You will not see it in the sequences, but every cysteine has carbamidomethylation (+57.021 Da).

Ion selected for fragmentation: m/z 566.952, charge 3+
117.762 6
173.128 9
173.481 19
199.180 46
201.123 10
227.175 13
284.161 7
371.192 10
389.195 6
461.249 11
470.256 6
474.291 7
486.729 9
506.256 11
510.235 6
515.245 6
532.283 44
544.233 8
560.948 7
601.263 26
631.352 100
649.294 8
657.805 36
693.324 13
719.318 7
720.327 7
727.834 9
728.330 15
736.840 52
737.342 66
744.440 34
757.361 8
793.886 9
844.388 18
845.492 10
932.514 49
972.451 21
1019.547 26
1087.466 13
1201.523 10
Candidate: LLSALNDGASNHSGSQK, probability 0.99
Modifications: none | Calculated mass: 1697.8333 Da | Backbone bonds with an ion: 9 of 16 | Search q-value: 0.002 | Organism: Schizosaccharomyces japonicus | Observed mass: 1697.834 Da
Marked peaks:
  173.128 LS-CO internal
  199.180 a2+
  201.123 LS internal
  227.175 b2+
  486.729 y10++
  506.256 y5+
  560.948 prec-H2O+++
  601.263 y12++
  649.294 y13-NH3++
  657.805 y13++
  693.324 y14++
  727.834 y15-H2O++
  728.330 y15-NH3++
  736.840 y15++
  737.342 y15++ 13C
  757.361 y7+
  844.388 y8+
  972.451 y10+
  1087.466 y11+
  1201.523 y12+

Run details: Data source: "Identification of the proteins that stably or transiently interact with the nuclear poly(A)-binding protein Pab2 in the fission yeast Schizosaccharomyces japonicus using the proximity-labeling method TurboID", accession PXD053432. The sample was obtained from Schizosaccharomyces japonicus. Recorded for this sample: material: vegetative cells; genotype: Pab2-TurboID fusion; treatment: bait: Pab2-TurboID proximity labeling; extract: streptavidin enrichment of biotinylated proteins. Digestion of the proteins employed trypsin. MS/MS on Orbitrap Fusion, fragmentation by HCD.